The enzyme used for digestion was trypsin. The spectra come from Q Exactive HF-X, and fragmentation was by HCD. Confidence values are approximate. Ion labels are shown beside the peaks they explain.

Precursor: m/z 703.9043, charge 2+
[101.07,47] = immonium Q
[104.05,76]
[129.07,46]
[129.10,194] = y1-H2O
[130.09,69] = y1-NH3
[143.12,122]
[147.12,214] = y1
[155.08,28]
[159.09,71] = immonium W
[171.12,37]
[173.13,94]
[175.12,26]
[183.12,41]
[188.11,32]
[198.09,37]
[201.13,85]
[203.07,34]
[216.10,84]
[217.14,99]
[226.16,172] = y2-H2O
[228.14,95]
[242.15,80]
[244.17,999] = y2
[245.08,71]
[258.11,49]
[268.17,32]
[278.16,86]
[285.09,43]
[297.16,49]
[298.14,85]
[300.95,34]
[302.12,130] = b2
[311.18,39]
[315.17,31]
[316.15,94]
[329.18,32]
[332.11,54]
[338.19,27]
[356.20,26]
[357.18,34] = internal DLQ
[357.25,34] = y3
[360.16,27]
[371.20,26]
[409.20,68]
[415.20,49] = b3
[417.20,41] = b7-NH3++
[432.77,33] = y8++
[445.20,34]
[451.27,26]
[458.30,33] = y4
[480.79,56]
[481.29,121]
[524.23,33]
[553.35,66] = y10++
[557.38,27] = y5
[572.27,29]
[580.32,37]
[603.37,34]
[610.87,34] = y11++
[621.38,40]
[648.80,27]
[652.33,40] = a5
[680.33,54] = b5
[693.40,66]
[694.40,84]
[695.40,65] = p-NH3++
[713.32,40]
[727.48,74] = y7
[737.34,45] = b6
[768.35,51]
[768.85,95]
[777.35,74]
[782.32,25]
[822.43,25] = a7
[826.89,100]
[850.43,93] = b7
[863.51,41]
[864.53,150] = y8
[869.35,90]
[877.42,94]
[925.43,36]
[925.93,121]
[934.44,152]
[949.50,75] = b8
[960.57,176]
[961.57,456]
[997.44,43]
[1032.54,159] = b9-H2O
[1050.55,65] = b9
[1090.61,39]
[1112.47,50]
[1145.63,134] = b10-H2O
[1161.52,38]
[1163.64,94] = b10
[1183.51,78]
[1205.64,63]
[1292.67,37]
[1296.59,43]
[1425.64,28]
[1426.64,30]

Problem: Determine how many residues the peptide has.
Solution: The peptide has 12 residues.

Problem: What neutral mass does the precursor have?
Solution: 1405.794 Da, calculated as (m/z − 1.00728) × 2.

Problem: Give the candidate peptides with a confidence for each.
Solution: WDLQHGIVTIPK
Estimated probability: 99%
Likely also present: LSDEPGIIEIYR/2 at m/z 702.88, with 175.12 -> y1; 201.13 -> b2; 316.15 -> b3; 338.19 -> y2; 445.20 -> b4; 451.27 -> y3; 580.32 -> y4; 693.40 -> y5; 863.51 -> y7; 960.57 -> y8